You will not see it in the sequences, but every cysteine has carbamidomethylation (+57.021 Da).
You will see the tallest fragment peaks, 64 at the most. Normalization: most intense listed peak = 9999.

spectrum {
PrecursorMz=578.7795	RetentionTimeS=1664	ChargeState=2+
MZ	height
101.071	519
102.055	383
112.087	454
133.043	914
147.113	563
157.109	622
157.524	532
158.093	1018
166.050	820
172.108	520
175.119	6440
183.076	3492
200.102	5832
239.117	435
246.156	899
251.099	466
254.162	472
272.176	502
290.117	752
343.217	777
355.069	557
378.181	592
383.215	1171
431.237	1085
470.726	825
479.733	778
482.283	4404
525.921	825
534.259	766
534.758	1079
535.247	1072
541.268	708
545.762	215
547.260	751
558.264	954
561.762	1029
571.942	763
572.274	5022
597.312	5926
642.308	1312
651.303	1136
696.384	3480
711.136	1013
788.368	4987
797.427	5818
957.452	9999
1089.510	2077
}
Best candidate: AQCTVDVHAR
Reliability: 99%
Mods: only the fixed ones; Calculated mass: 1155.5455 Da; Share of listed intensity explained: 62%; Taxon: Drosophila melanogaster; Observed mass: 1155.544 Da
Interpreted peaks: 175.119 y1 | 246.156 y2 | 383.215 y3 | 482.283 y4 | 597.312 y5 | 696.384 y6 | 797.427 y7 | 957.452 y8 | 200.102 b2 | 157.109 y1-H2O | 158.093 y1-NH3 | 534.259 y9-H2O++ | 183.076 b2-NH3 | 172.108 a2 | 101.071 Q immonium | 112.087 R-NH3 immonium | 133.043 C(cam) immonium

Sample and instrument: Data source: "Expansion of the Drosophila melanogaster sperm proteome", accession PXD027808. The sample derives from Drosophila melanogaster. The sample: strain: w1118; material: sperm from seminal vesicles; time: 7 days old; medium: cornmeal medium. Digestion: trypsin. Data acquired on Q Exactive.